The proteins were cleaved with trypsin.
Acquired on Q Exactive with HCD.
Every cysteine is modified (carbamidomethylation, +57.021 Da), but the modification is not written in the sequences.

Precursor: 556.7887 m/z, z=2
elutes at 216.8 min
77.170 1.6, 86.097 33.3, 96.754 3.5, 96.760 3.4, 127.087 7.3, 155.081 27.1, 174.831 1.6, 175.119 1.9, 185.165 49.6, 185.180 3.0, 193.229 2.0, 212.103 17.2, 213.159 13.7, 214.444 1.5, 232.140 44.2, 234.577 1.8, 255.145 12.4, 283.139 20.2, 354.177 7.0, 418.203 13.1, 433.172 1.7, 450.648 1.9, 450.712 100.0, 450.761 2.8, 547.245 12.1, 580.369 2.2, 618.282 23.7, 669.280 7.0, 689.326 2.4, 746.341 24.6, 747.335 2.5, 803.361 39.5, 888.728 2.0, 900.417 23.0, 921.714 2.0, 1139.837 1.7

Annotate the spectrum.
175.119 y1 | 232.140 y2 | 418.203 y4 | 547.245 y5 | 618.282 y6 | 689.326 y7 | 746.341 y8 | 803.361 y9 | 900.417 y10 | 450.712 y10++ | 213.159 b2 | 185.165 a2 | 127.087 int PG-CO | 155.081 int PG | 212.103 int PGG | 283.139 int PGGA | 354.177 int PGGAA | 86.097 imm(L/I)

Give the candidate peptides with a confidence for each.
VIPGGAAEADGR (0.99)

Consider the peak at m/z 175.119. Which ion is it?
The ion y1 gives the peak at m/z 175.119; it corresponds to the last residue (R), charge 1+.